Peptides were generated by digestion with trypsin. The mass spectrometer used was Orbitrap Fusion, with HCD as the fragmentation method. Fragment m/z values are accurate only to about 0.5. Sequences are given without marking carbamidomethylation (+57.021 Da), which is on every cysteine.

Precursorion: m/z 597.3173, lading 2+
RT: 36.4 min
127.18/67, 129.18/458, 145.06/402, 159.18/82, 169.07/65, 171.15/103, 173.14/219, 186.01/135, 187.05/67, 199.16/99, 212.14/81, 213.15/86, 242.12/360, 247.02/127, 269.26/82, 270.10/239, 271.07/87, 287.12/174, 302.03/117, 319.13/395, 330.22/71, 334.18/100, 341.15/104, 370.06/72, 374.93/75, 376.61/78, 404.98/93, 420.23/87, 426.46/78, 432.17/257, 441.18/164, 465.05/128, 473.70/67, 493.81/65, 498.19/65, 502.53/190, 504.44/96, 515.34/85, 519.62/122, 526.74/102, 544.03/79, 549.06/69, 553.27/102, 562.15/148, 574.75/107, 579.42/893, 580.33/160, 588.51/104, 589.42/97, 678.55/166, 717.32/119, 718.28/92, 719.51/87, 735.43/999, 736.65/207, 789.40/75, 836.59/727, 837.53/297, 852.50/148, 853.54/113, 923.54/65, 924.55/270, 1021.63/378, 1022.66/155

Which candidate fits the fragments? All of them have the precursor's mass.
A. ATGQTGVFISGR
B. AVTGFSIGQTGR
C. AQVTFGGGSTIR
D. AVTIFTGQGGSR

ATGQTGVFISGR, labeled A. Matched b and y fragment ions: 9 for A, 3 for B, 3 for C and 6 for D.

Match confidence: 0.99
Peak assignments: 145.06: a2, 173.14: b2, 212.14: b3-18, 319.13: y3, 330.22: a4, 341.15: b4-17, 432.17: y4, 441.18: b5-18, 498.19: b6-18, 579.42: y5, 580.33: y5 M+1, 588.51: precursor-18(2+), 678.55: y6, 735.43: y7, 836.59: y8, 837.53: y8 M+1, 1021.63: y10, 1022.66: y10 M+1